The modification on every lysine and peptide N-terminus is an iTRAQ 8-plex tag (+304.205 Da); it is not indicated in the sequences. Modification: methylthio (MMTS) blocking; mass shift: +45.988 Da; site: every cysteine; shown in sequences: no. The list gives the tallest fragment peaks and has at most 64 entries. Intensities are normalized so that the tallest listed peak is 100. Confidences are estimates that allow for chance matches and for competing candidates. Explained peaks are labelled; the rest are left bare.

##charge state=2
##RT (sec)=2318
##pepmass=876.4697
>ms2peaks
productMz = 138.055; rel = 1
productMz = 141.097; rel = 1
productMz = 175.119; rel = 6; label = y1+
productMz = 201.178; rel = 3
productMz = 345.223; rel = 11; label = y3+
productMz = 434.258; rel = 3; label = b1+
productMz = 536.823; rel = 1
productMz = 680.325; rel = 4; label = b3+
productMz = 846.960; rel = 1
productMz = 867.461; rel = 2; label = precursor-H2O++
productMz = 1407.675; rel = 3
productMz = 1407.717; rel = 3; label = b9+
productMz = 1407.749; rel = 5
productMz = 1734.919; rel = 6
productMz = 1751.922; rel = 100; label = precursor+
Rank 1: EMDRETLIDVAR
ID confidence: probable, 90%
Calculated monoisotopic mass: 1750.9190 Da
Error: +3.3 ppm
Matched intensity: 85%
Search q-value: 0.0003
Source protein: T-complex protein 1 subunit zeta (CCT6A, P40227)
Location: 142-153
Taxon: Homo sapiens
Measured neutral mass: 1750.925 Da

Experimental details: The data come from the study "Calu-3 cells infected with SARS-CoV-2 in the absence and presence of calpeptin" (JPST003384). The biological material was derived from Homo sapiens. Sample details: strain: Calu-3; material: cells. Digestion of the proteins employed trypsin. Spectra from TripleTOF 5600.